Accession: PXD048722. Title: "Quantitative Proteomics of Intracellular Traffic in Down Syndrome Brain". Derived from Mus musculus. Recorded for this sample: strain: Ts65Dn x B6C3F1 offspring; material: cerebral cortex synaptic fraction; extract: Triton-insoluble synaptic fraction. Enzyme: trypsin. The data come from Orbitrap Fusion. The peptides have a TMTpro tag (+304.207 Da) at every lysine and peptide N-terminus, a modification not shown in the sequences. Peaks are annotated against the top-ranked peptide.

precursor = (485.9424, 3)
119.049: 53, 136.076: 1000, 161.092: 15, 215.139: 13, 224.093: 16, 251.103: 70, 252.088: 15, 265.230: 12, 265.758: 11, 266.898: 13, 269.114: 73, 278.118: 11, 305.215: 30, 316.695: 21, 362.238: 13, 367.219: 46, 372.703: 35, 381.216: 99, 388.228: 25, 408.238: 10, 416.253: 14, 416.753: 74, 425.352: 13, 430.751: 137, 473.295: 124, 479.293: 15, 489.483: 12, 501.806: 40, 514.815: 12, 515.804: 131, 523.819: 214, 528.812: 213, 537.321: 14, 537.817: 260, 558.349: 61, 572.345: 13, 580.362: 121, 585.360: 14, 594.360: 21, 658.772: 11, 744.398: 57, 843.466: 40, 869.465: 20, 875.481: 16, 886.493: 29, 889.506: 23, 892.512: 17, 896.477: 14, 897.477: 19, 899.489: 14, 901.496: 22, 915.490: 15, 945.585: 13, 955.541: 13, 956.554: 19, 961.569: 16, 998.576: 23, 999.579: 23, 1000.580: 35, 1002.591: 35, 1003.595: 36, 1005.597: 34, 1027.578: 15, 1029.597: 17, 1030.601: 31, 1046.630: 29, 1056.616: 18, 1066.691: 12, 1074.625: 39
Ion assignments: 136.08 is imm(Y) | 537.82 is b8^2+ | 528.81 is b8-18^2+ | 430.75 is b6^2+ | 381.22 is b5^2+ | 269.11 is y2 | 251.10 is y2-18 | 744.40 is b5-17 | 843.47 is b6-17 | 1074.63 is b8 | 372.70 is b5-17^2+ | 305.22 is whole tag | 1046.63 is a8 | 594.36 is b9^2+ | 316.70 is b4^2+ | 956.55 is b7-17 | 1056.62 is b8-18 | 215.14 is int(IT) | 362.24 is b1
Candidate peptides: {"GGGREVITIYS": "99%"}
PTMs: only the fixed ones
Formula: C58[13C]7H107N15[15N]2O20
Calculated mass: 1454.8054 Da
Explained intensity: 58%
Bonds covered: 6 of 10
Residues whose order the peaks leave open: G2-R4, I7-T8, Y10-S11